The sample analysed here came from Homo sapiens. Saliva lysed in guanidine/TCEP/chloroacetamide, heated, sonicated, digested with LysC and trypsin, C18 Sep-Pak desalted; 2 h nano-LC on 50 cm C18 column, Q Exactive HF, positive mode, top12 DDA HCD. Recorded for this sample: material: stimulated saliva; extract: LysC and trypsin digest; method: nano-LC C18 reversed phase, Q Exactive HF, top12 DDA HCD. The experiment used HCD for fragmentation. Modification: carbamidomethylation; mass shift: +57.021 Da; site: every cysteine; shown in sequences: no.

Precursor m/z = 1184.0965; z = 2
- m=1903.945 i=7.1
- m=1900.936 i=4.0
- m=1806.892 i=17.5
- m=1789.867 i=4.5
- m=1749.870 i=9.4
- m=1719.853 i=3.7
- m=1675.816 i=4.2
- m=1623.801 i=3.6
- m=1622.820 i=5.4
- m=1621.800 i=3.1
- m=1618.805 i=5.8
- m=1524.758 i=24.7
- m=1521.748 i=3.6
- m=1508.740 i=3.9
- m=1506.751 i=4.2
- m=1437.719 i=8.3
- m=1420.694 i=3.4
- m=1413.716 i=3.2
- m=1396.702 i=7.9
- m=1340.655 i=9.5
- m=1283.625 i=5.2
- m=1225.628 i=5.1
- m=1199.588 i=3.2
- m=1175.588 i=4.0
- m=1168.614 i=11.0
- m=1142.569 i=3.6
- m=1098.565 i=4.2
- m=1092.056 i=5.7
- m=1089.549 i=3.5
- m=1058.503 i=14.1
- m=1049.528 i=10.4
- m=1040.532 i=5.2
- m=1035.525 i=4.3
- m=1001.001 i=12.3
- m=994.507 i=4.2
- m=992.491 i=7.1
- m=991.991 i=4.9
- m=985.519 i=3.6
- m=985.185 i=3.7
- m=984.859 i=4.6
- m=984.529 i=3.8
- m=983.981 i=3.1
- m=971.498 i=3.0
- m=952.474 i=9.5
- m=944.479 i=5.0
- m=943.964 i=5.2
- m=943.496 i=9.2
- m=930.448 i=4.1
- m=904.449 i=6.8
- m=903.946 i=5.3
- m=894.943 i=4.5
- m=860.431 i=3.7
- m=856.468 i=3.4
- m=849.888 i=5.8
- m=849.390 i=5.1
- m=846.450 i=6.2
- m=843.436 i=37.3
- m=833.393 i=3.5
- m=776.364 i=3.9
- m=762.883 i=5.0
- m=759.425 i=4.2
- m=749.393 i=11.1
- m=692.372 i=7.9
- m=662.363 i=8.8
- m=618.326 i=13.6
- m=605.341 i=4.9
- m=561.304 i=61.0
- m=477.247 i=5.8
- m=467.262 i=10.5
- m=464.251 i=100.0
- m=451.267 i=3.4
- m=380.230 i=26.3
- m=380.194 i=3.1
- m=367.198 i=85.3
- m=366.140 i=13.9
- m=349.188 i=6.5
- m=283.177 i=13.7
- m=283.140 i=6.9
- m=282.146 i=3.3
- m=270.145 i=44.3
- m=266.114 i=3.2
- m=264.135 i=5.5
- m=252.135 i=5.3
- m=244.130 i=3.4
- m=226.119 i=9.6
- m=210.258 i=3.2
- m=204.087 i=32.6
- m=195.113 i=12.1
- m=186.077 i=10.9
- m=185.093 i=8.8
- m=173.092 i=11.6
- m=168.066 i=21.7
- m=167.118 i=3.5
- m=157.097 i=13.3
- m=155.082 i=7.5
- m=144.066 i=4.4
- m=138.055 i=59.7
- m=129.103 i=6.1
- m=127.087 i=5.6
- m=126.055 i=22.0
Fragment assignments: 155.082: y2-H2O; 157.097: a2; 167.118: int. PP-CO; 173.092: y2; 185.093: b2; 195.113: int. PP; 226.119: int. PQ; 252.135: y3-H2O; 264.135: b3-H2O; 270.145: y3; 282.146: b3; 283.140: int. PQG; 283.177: int. PGK; 349.188: y4-H2O; 367.198: y4; 380.194: int. PQGP; 380.230: int. PPGK; 464.251: y5; 467.262: b5; 477.247: int. PQGPP; 561.304: y6; 605.341: int. PPGKPQ; 618.326: y7; 692.372: b7; 749.393: b8; 762.883: b16++; 843.436: y9; 846.450: b9; 894.943: b19-H2O++; 903.946: b19++; 904.449: b19++ iso1; 943.496: b10; 943.964: b20-NH3++; 952.474: b20++; 971.498: y10; 991.991: b21-H2O++; 992.491: b21-NH3++; 1001.001: b21++; 1049.528: b22++; 1089.549: b23-NH3++; 1092.056: y23++; 1142.569: y12; 1168.614: b12; 1175.588: precursor-NH3++; 1199.588: y13; 1225.628: b13; 1396.702: b15; 1506.751: b16-H2O; 1521.748: y16; 1524.758: b16; 1618.805: y17; 1621.800: b17; 1675.816: y18; 1749.870: b18; 1789.867: b19-NH3; 1806.892: b19; 1900.936: y20; 1903.945: b20
Likeliest peptide: SPPGKPQGPPPQGGNQPQGPPPPPG
Posterior probability: 99%
Other possibilities: none
Explained intensity: 69%; Measured neutral mass: 2366.178 Da; Order not shown by the fragments: S1-P2, G4-K5, P6-Q7, P11-Q12, G14-N15, P24-G25